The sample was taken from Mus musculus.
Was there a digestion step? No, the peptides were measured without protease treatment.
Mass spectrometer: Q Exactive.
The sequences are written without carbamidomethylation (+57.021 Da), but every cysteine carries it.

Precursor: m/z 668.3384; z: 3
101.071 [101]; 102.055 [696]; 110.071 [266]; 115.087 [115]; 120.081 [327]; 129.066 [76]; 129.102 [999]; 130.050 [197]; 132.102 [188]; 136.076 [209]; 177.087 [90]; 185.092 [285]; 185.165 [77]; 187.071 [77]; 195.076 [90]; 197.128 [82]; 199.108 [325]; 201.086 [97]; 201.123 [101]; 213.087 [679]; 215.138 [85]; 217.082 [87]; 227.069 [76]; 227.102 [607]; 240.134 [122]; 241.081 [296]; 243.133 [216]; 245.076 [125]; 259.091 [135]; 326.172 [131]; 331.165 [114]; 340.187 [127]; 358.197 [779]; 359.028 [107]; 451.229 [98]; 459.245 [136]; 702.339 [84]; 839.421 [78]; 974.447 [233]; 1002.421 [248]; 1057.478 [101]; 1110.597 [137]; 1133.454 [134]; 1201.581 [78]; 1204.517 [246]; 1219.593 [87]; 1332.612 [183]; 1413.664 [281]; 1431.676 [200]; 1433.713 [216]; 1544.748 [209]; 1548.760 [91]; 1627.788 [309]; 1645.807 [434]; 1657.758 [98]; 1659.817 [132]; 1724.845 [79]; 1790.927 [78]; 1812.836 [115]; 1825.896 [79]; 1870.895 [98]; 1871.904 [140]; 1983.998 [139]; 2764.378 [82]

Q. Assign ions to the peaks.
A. {"E immonium": 102.055, "H immonium": 110.071, "y1": 132.102, "a2": 185.092, "b2-H2O": 195.076, "internal-LT-H2O": 197.128, "internal-TP": 199.108, "internal-LS": 201.123, "b2": 213.087, "internal-LT": 215.138, "internal-PE": 227.102, "y2-H2O": 243.133, "b3": 326.172, "y3-H2O": 340.187, "y3": 358.197, "y4": 459.245, "y15^2": 839.421, "b11": 1204.517, "b12": 1332.612, "b13-H2O": 1413.664, "b13": 1431.676, "b14": 1544.748, "b15-H2O": 1627.788, "b15": 1645.807, "y15-H2O": 1659.817, "b16-H2O": 1724.845, "y16": 1790.927, "b17": 1871.904}

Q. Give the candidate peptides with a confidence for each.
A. PDLSSHNNHMAKVLTPEL, fairly confident, 95% / DPLSSHNNHMAKVLTPEL, doubtful, 5%